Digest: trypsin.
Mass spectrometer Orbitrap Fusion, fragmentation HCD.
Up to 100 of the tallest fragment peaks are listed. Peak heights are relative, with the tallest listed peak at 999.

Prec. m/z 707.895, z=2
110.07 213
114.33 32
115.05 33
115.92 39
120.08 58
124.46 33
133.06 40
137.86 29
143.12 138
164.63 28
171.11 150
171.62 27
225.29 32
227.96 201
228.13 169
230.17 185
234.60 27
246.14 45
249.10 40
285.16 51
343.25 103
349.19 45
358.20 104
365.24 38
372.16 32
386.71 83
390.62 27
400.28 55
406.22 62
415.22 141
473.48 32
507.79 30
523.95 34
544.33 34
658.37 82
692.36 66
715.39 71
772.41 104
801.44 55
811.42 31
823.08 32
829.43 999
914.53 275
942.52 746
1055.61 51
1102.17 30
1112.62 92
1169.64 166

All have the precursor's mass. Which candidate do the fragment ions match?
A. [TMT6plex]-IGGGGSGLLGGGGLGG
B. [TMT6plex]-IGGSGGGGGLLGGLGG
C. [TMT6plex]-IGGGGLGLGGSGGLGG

The answer is [TMT6plex]-IGGSGGGGGLLGGLGG, option B.

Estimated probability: 99%
Marked peaks: 115.05: y2-H2O+, 133.06: y2+, 143.12: internal-GL-CO, 171.11: internal-GL, 228.13: y3-H2O+, 230.17: cleaved tag, 246.14: y3+, 285.16: y4-H2O+, 343.25: b1+, 400.28: b2+, 544.33: b4+, 658.37: b6+, 715.39: b7+, 772.41: b8+, 801.44: a9+, 811.42: b9-H2O+, 829.43: b9+, 914.53: a10+, 942.52: b10+, 1055.61: b11+, 1112.62: b12+, 1169.64: b13+